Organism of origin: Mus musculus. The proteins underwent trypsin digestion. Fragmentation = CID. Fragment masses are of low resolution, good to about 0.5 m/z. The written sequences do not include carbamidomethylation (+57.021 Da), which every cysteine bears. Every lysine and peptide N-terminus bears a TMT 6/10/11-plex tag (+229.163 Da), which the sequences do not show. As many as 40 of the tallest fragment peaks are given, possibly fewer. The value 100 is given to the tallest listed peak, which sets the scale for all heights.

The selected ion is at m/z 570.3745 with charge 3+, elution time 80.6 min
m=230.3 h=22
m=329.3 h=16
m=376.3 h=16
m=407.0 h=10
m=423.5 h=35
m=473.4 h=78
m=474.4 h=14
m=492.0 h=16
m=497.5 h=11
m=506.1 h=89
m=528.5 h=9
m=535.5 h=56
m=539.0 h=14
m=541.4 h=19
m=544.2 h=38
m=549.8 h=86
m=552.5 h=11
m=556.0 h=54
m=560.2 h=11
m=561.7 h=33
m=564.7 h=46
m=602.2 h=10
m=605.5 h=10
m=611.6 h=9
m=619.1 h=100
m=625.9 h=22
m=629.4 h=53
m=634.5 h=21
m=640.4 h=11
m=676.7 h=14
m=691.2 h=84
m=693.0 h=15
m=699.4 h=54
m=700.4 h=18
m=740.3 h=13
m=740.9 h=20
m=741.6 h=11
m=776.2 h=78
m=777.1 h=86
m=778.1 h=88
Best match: VIVVTIRPEPK
Conf.: 99%
Modified residues: only the fixed ones
Elemental formula: C74[13C]8H143N17[15N]2O19
Intensity explained: 48%
Cleavages seen: 8 of 10
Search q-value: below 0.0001
Protein match: Adhesion G protein-coupled receptor B3 (Adgrb3, Q80ZF8)
Position in protein: 787-797
Residues the ladder does not order: I6-R7, P8-E9
Peak assignments: [(619.1, "b9^2+"), (506.1, "b7^2+"), (691.2, "y10^2+"), (473.4, "y2"), (535.5, "y7^2+"), (699.4, "y4"), (564.7, "parent-H2O^3+"), (423.5, "y9^3+"), (634.5, "y9^2+"), (541.4, "b3"), (700.4, "y4 M+1"), (376.3, "y1"), (329.3, "b1"), (474.4, "y2 M+1"), (640.4, "b4"), (741.6, "b5")]